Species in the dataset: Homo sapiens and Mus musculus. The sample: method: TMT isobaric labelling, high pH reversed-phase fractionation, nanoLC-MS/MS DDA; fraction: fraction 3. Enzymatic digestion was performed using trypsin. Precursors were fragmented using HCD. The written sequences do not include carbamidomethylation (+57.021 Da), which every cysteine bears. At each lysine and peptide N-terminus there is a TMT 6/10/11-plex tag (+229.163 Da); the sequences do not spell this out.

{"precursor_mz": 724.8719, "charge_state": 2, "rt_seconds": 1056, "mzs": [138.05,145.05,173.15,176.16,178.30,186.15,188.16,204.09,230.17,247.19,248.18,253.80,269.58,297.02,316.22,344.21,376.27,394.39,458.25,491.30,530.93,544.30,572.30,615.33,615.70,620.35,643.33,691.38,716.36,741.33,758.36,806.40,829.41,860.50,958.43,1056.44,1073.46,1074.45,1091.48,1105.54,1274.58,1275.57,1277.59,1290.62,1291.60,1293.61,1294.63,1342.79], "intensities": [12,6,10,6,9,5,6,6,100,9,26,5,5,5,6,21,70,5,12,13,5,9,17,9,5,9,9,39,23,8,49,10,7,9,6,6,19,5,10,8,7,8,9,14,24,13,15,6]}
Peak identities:
mz,ion
376.27,y1
491.30,y2
620.35,y3
691.38,y4
806.40,y5
344.21,b1
458.25,b2
572.30,b3
643.33,b4
758.36,b5
958.43,b7
1073.46,b8
741.33,b5-NH3
1056.44,b8-NH3
316.22,a1
544.30,a3
615.33,a4
716.36,p-NH3^2+
230.17,tag ion
Call: NNNADAEDK (0.99)
Molecular formula: C53[13C]8H99N15[15N]2O23; Monoisotopic mass: 1447.7309 Da; Precursor error: -1.1 ppm; Share of listed intensity explained: 63%; Precursor neutral mass: 1447.729 Da; Residues whose order the peaks leave open: none